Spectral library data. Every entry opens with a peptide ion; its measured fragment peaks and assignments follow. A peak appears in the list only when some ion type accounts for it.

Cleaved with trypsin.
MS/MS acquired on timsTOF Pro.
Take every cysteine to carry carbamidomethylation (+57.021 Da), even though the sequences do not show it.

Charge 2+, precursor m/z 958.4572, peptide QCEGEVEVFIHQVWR
361.198 (1) = y2
586.194 (1) = b5-H2O
588.324 (3) = y4
604.201 (2) = b5
725.385 (4) = y5
815.284 (2) = b7-NH3
832.310 (3) = b7
838.464 (3) = y6
931.392 (1) = b8
985.531 (3) = y7
1084.596 (2) = y8
1191.549 (1) = b10
1213.645 (5) = y9
1915.906 (100) = precursor
Probability: 99%

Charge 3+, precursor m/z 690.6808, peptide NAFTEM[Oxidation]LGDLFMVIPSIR
279.116 (4) = int. FM
333.153 (12) = b3
455.258 (5) = y4-NH3
472.286 (100) = y4
525.203 (9) = int. FTEM[Oxidation]
545.240 (6) = b5-H2O
585.371 (36) = y5
684.439 (75) = y6
710.274 (5) = b6
815.477 (59) = y7
823.356 (6) = b7
880.380 (4) = b8
962.548 (13) = y8
977.400 (4) = b9-H2O
995.408 (27) = b9
1090.497 (4) = b10-H2O
1108.494 (11) = b10
1255.572 (4) = b11
Probability: 99%

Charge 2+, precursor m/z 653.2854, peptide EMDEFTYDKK
233.093 (8) = a2
244.128 (7) = int. DK
275.207 (19) = y2
358.103 (37) = b3-H2O
360.153 (8) = int. EFT-H2O
372.220 (4) = y3-H2O
378.163 (5) = int. EFT
380.141 (5) = int. TYD
390.233 (16) = y3
407.192 (10) = int. YDK
487.146 (19) = b4-H2O
493.189 (15) = int. DEFT
505.161 (19) = b4
508.240 (13) = int. TYDK
535.287 (6) = y4-H2O
553.294 (39) = y4
579.766 (5) = y9-H2O²⁺
634.221 (6) = b5-H2O
735.261 (12) = b6-H2O
753.276 (11) = b6
783.401 (8) = y6-H2O
801.410 (98) = y6
912.438 (27) = y7-H2O
930.456 (59) = y7
1027.467 (16) = y8-H2O
1045.480 (100) = y8
1176.521 (23) = y9
1305.560 (34) = precursor
Probability: 99%

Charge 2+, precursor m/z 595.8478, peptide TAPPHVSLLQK
258.148 (7) = y2-NH3
412.751 (14) = y7²⁺
431.239 (12) = int. PPHV
437.249 (14) = int. HVSL
518.275 (8) = int. PPHVS
545.318 (7) = y10²⁺
588.369 (21) = y5
631.358 (11) = int. PPHVSL
647.386 (14) = int. PHVSLL
687.439 (28) = y6
785.429 (9) = b8-H2O
824.498 (17) = y7
921.553 (36) = y8
1018.602 (100) = y9
Probability: 99%